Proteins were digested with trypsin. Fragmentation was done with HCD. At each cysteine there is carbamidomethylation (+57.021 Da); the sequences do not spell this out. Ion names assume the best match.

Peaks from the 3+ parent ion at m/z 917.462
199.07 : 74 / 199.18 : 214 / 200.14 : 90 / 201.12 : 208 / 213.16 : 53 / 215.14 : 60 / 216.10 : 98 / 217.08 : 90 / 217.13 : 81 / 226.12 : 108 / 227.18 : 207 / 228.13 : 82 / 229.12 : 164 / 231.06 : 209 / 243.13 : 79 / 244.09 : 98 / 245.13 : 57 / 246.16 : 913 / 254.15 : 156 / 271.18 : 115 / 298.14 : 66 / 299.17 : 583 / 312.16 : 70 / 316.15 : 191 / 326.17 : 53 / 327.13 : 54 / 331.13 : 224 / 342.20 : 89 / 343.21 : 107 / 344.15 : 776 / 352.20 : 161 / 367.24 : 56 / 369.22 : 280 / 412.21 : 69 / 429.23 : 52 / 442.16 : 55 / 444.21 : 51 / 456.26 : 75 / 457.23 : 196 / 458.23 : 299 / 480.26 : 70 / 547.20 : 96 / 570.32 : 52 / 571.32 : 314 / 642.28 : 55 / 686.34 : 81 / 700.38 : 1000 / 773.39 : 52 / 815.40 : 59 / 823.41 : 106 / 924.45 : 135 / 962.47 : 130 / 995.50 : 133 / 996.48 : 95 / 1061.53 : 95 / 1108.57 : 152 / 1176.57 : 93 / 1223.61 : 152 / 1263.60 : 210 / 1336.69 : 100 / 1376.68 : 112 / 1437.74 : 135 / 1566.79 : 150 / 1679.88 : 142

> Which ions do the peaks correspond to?
* 246.16 = y2
* 299.17 = b3
* 571.32 = y5
* 458.23 = y4
* 331.13 = int(SQD)
* 1223.61 = y11
* 1108.57 = y10
* 1566.79 = y14
* 1679.88 = y15
* 924.45 = y8
* 1437.74 = y13
* 995.50 = y9
* 271.18 = a3
* 823.41 = y7
* 1336.69 = y12
* 342.20 = int(DIL)
* 686.34 = y6
* 412.21 = y7++
* 326.17 = int(DIP)
* 444.21 = int(SQDI)

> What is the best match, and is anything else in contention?
ANLLSESQDILETIDLATHDIPDAR (good, 90%)
Likely interfering peptide: DDLLLSDVFDPFSPPR [z=2] - b2 231.06, b3 344.15, y3 369.22, y4 456.26, b4 457.23, b5 570.32, y6 700.38, y8 962.47, y10 1176.57, y11 1263.60, y12 1376.68